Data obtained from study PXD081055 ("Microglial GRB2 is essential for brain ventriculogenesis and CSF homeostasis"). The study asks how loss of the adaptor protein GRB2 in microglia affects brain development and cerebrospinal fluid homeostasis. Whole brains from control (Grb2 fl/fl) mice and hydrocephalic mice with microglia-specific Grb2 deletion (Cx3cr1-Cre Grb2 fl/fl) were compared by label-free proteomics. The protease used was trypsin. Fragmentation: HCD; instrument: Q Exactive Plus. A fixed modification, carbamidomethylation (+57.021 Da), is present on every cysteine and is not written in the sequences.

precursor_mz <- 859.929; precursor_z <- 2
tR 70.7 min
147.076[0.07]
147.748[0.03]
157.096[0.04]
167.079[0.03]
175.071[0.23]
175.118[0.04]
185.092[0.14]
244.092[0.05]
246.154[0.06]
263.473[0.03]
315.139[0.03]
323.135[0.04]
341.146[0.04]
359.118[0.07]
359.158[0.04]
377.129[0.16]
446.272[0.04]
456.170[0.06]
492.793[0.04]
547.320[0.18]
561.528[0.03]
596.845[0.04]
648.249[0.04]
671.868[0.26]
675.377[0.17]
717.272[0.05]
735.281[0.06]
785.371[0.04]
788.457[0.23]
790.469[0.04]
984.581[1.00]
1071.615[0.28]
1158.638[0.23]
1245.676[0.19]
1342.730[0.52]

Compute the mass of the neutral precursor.
The neutral mass is 1717.843 Da, from (m/z − 1.00728) × 2.

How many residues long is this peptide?
Peptide length = 17 residues.

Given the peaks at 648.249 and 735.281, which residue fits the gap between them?
The spacing comes out at 87.032. That corresponds to serine (S), residue mass 87.032.

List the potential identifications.
SSSDPSSSPVLQTSLAR [confident, 99%]

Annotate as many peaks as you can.
147.076 is a2, 157.096 is internal PS-CO, 167.079 is internal PS-H2O, 175.071 is b2, 175.118 is y1, 185.092 is internal PS, 244.092 is b3-H2O, 246.154 is y2, 359.118 is b4-H2O, 359.158 is internal PSSS, 377.129 is b4, 446.272 is y4, 456.170 is b5-H2O, 492.793 is y9 2+, 547.320 is y5, 648.249 is b7, 671.868 is y13 2+, 675.377 is y6, 717.272 is b8-H2O, 735.281 is b8, 788.457 is y7, 984.581 is y9, 1071.615 is y10, 1158.638 is y11, 1245.676 is y12, 1342.730 is y13

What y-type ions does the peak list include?
y1, y2, y4, y5, y6, y7, y9, y10, y11, y12 and y13.

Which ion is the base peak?
The peak at m/z 984.581 comes from y9, that is, the last 9 residues (PVLQTSLAR), charge 1+.

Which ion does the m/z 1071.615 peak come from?
What appears at m/z 1071.615 is y10, namely the last 10 residues (SPVLQTSLAR), charge 1+.

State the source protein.
Importin-4 (Ipo4, Q8VI75), residues 736 to 752.